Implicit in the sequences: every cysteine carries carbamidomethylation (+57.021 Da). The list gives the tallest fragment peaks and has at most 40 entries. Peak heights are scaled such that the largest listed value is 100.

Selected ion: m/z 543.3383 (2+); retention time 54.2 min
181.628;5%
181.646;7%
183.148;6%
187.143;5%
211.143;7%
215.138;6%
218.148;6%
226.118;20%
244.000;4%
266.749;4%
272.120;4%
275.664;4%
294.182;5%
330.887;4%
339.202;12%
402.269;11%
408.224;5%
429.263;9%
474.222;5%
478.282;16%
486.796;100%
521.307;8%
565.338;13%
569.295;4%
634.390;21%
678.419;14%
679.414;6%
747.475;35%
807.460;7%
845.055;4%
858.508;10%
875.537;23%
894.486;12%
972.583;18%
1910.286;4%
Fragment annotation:
| m/z | ion |
|---|---|
| 294.182 | y_2 +FK |
| 408.224 | y_3 +N |
| 521.307 | y_4 +L |
| 634.390 | y_5 +L |
| 747.475 | y_6 +I |
| 875.537 | y_7 +Q |
| 972.583 | y_8 +P |
| 486.796 | y_8(2+) |
| 211.143 | b_2 +IP |
| 339.202 | b_3 +Q |
| 858.508 | y_7-NH3 |
| 478.282 | y_8-NH3(2+) |
| 183.148 | a_2 |
| 226.118 | internal PQ |
| 679.414 | internal PQILLN |
Leading candidate: IPQILLNFK (confidence 0.99)
Formula: C53H88N12O12 | Calculated mass: 1084.6645 Da | Matched intensity: 69% | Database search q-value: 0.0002 | From protein: Vacuolar lysine transporter YPQ1 (YPQ1, Q12010) | Neutral mass: 1084.662 Da | Order not fixed by the main ion series: F8-K9

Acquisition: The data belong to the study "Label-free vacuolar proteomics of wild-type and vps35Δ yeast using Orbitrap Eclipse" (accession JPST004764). Sampled organism(s): Saccharomyces cerevisiae. Sample conditions: strain: BY4741; material: isolated vacuoles; genotype: wild type; time: stationary phase. Digestion was done with trypsin. The instrument was Orbitrap Eclipse, and the fragmentation method was HCD.